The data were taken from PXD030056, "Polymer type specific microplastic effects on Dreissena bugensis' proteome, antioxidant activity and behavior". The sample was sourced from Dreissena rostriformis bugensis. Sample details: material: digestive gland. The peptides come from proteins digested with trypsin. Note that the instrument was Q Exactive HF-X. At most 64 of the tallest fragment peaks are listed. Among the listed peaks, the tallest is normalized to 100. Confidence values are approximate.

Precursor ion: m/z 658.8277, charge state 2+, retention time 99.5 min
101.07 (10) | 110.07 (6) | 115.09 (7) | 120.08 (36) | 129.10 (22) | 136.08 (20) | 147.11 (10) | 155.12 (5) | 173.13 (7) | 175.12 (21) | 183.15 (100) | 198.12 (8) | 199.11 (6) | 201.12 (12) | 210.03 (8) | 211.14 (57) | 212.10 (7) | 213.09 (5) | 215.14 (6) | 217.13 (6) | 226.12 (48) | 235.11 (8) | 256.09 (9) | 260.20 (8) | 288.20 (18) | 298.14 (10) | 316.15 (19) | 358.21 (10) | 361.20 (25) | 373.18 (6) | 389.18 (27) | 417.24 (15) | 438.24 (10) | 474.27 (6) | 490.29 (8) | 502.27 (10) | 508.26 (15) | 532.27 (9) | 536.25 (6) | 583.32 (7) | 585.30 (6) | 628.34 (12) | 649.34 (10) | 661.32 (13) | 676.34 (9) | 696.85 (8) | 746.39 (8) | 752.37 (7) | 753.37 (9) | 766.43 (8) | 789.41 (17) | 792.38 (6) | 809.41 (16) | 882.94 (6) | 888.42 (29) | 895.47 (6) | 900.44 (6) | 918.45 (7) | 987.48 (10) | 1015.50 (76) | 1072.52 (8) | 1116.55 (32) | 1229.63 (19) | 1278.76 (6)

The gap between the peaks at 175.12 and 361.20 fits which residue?
The separation is 186.08, consistent with tryptophan (W) at residue mass 186.08.

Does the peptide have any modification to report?
No, none to report.

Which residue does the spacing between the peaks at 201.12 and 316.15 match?
It works out to 115.03, which fits aspartate (D) (residue mass 115.03).

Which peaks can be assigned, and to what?
y1+ +R at 175.12; y2+ +W at 361.20; y5+ +TVD at 676.34; y7+ +PD at 888.42; b2+ +LS at 201.12; b3+ +D at 316.15; b3-H2O+ at 298.14; a2+ at 173.13

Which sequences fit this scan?
LSDLPDTVDWR (confidence 0.99)